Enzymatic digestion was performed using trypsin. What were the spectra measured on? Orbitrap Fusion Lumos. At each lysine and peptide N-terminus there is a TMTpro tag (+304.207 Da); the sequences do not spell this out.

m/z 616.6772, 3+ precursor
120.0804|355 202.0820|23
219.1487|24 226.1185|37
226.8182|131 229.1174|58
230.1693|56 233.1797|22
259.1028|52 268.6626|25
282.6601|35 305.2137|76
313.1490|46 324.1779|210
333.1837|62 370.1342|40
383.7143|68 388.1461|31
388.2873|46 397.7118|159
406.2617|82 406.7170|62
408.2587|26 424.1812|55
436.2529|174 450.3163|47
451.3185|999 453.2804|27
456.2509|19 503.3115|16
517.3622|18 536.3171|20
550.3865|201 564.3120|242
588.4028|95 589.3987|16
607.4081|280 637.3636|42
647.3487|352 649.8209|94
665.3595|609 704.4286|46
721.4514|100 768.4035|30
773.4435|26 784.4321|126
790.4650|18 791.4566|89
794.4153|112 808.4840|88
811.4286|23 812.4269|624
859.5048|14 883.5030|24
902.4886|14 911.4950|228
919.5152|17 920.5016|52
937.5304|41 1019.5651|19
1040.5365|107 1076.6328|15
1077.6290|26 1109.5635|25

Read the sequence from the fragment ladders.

Precursor record: m/z 616.6772 | charge 3+ | neutral mass 1847.010 Da.

y ions read from the C-terminal end; the starting point is water plus a proton (19.018):
y1 451.3185: +432.3007 = K(+304.21)
y2 550.3865: +99.0680 = V
y3 607.4081: +57.0216 = G
y4 721.4514: +114.0433 = N
y5 808.4840: +87.0326 = S
y6 937.5304: +129.0464 = E
Mass difference, last y ion to MH+: 910.49 = a gap that this step does not resolve

b ions, from the N-terminus, starting at a proton (1.007):
b1 436.2529: +435.2456 = M with the terminal +304.21
b2 564.3120: +128.0591 = Q
b3 665.3595: +101.0475 = T
b4 812.4269: +147.0674 = F
b5 911.4950: +99.0681 = V
b6 1040.5365: +129.0415 = E

Match = MQTFVESNGVK, mass (calc.) = 1847.011 Da.

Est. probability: 99%
Fragment matches:
  451.3185 y1 +K
  550.3865 y2 +V
  607.4081 y3 +G
  721.4514 y4 +N
  808.4840 y5 +S
  937.5304 y6 +E
  436.2529 b1 +M
  564.3120 b2 +Q
  665.3595 b3 +T
  812.4269 b4 +F
  911.4950 b5 +V
  1040.5365 b6 +E
  589.3987 y3-18
  704.4286 y4-17
  790.4650 y5-18
  791.4566 y5-17
  919.5152 y6-18
  920.5016 y6-17
  1019.5651 y7-17
  647.3487 b3-18
  794.4153 b4-18
  1109.5635 b7-18
  408.2587 a1
  536.3171 a2
  637.3636 a3
  784.4321 a4
  883.5030 a5
  202.0820 SN internal
  229.1174 VE internal
  259.1028 SNG internal
  388.1461 ESNG internal
  120.0804 imm. F
  305.2137 tag ion